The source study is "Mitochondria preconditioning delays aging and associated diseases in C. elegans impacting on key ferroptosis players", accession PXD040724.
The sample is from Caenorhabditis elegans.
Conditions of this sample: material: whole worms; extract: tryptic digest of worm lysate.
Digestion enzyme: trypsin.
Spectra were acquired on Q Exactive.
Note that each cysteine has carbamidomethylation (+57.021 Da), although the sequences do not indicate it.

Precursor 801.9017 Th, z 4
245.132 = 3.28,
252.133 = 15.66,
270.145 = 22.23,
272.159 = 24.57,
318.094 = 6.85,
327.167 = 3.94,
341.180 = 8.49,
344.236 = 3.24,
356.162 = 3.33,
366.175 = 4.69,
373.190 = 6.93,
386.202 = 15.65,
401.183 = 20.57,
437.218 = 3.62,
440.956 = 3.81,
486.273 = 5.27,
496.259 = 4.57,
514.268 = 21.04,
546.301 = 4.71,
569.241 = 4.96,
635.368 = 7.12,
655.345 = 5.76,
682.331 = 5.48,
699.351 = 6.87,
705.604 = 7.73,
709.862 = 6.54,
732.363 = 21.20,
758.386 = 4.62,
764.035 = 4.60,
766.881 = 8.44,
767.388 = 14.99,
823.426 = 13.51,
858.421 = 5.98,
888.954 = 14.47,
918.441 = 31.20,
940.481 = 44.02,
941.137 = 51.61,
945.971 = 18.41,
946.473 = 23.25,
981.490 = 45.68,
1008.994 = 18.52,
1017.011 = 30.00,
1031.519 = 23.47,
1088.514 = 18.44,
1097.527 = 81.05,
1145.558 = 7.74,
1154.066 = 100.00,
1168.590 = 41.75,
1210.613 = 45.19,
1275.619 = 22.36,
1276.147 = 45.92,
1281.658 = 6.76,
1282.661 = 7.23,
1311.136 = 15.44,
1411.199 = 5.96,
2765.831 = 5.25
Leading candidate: SIANPTAMILCAANMLNHLHLDAWGNSLR
ID confidence: 0.99
Alternatives: none
PTMs: only the fixed ones
Molecular formula: C138H222N42O40S3
Precursor error: -0.4 ppm
Explained intensity: 52%
Cleavages seen: 16 of 28
From protein: Probable isocitrate dehydrogenase [NAD] subunit beta, mitochondrial (idhb-1, Q93353)
Organism: Caenorhabditis elegans
Labelled peaks:
ion	m/z
int. PTA-H2O	252.133
int. PTA	270.145
b3	272.159
int. HLD	366.175
b4	386.202
int. PTAM	401.183
int. PTAMI	514.268
y5	546.301
b7	655.345
y12²⁺	709.862
y13-NH3²⁺	758.386
y13²⁺	766.881
y13²⁺ isotope	767.388
y14²⁺	823.426
y15²⁺	888.954
y8	918.441
y25³⁺	940.481
y16²⁺	945.971
y16²⁺ isotope	946.473
y17²⁺	981.490
y18²⁺	1017.011
y9	1031.519
y19-NH3²⁺	1088.514
y10	1168.590
y22²⁺	1275.619
y11	1281.658
y11 isotope	1282.661
y23²⁺	1311.136